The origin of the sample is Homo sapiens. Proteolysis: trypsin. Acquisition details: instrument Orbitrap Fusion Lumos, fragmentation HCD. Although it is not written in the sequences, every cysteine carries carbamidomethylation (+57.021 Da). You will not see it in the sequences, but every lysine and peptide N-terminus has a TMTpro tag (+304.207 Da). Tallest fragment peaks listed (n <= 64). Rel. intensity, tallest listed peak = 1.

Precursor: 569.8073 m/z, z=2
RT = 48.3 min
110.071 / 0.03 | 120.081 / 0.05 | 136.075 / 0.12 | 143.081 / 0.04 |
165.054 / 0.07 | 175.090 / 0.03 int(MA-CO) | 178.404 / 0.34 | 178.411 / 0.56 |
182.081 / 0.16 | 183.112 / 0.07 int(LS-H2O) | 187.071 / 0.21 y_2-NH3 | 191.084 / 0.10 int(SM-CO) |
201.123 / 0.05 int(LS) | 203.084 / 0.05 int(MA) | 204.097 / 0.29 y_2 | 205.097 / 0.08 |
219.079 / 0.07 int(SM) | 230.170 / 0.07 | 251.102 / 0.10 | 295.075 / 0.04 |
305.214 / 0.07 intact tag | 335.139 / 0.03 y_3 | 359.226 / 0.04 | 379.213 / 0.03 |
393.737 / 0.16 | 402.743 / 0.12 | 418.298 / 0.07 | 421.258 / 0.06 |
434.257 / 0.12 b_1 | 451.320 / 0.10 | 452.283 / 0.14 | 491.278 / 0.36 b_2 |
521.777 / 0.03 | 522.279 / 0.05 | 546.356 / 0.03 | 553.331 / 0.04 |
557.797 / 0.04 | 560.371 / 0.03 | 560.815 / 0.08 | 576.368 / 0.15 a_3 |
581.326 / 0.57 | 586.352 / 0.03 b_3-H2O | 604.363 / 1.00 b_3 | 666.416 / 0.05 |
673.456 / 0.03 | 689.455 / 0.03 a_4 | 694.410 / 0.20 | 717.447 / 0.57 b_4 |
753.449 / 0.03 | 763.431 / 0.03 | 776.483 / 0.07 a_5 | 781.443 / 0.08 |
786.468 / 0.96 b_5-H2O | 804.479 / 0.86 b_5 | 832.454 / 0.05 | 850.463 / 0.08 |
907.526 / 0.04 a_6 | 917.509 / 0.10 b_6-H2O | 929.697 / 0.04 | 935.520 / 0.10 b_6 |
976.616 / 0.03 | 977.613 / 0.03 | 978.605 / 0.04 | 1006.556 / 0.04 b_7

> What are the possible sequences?
#1 EGLLSMAN - 0.99

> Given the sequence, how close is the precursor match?
Calculated m/z: 569.8085; error: -2.1 ppm.

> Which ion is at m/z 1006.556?
mz=1006.556; ion=b_7; description=the first 7 residues (EGLLSMA), charge 1+

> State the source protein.
Peptidyl-prolyl cis-trans isomerase D (PPID, Q08752), residues 115 to 122.